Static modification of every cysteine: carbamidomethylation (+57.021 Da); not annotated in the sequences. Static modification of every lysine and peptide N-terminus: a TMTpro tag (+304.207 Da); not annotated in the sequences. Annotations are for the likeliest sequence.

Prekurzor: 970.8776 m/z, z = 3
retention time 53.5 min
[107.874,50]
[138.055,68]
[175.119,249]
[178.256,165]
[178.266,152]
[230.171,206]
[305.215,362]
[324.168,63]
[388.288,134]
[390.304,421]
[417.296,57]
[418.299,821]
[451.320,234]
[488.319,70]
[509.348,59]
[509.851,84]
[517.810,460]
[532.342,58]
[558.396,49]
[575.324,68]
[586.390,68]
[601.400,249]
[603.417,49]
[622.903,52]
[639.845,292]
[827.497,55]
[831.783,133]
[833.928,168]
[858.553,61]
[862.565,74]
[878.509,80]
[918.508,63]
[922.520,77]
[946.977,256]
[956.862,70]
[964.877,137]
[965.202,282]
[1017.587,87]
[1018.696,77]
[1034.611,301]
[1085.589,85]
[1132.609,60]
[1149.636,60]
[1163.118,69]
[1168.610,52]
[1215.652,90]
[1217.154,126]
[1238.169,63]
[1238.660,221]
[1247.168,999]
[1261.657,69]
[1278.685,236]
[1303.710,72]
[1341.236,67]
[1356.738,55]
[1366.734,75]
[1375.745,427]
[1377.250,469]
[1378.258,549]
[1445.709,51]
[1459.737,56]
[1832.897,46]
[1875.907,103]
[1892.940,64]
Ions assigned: 175.119 (y1), 305.215 (intact tag), 390.304 (a1), 418.299 (b1), 488.319 (y4), 509.851 (b4++), 517.810 (y8++), 558.396 (a3), 575.324 (y9++), 586.390 (b3), 601.400 (PAK internal), 622.903 (b6++), 639.845 (y10++), 827.497 (PAKPE internal), 831.783 (y19+++), 833.928 (y14++), 918.508 (y7-NH3), 946.977 (y16++), 964.877 (parent-H2O+++), 965.202 (parent-NH3+++), 1017.587 (y8-NH3), 1018.696 (b4), 1034.611 (y8), 1132.609 (y9-NH3), 1149.636 (y9), 1163.118 (y17++), 1238.169 (y19-H2O++), 1238.660 (y19-NH3++), 1247.168 (y19++), 1261.657 (y10-NH3), 1278.685 (y10), 1875.907 (y16-NH3), 1892.940 (y16)
Candidate: LPAKPEVSSDEDVQYRVITR 0.90
PTMs: only the fixed ones; Monoisotopic mass: 2909.6108 Da; Matched intensity: 64%; Cleavages seen: 9 of 19; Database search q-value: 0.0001; Source protein: Trifunctional enzyme subunit alpha, mitochondrial (Hadha, Q8BMS1); Organism: Mus musculus; Observed mass: 2909.611 Da; Order taken from the database: P2-A3, P5-E6, V7-D10, V13-R16, V17-T19

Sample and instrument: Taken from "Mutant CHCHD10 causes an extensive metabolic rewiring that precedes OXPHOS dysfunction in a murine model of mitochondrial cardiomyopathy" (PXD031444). Taxonomy: Mus musculus. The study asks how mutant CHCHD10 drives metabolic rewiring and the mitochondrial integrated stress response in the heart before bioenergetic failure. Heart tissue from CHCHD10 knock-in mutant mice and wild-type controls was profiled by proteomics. Sample details: material: heart. Proteolysis was carried out with trypsin. The fragmentation method was HCD, and the measurements were made on Orbitrap Fusion Lumos.